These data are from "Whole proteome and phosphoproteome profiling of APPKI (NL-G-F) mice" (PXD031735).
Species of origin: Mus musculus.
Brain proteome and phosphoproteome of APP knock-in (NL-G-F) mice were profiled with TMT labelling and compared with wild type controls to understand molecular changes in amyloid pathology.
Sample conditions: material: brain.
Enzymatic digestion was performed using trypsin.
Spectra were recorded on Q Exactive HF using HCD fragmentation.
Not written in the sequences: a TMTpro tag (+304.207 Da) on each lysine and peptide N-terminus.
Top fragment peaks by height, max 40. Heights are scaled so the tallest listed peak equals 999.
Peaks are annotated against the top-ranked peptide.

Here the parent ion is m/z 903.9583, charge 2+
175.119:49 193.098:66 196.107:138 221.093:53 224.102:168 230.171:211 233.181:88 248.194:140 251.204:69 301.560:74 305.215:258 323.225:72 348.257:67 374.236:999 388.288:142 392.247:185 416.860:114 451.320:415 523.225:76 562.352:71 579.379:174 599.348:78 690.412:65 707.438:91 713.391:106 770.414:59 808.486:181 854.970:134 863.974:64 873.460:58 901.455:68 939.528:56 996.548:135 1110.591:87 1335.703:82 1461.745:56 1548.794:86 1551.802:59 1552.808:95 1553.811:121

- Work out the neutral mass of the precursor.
  1805.902 Da = 2 × (m/z − 1.00728).

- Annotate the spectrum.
  y1 451.320; y2 579.379; y3 707.438; y4 808.486; y5 939.528; y6 996.548; y7 1110.591; y9 1335.703; y2-NH3 562.352; y3-NH3 690.412; b3-H3PO4 599.348; b4-H3PO4 713.391; b5-H3PO4 770.414; b6-H3PO4 901.455; parent-H3PO4 2+ 854.970; cleaved tag 305.215

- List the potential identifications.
  S(+79.97)PQNGMTQQK
Confidence in the match: firm

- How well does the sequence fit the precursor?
  We calculate m/z 903.9569, so the error is +1.6 ppm.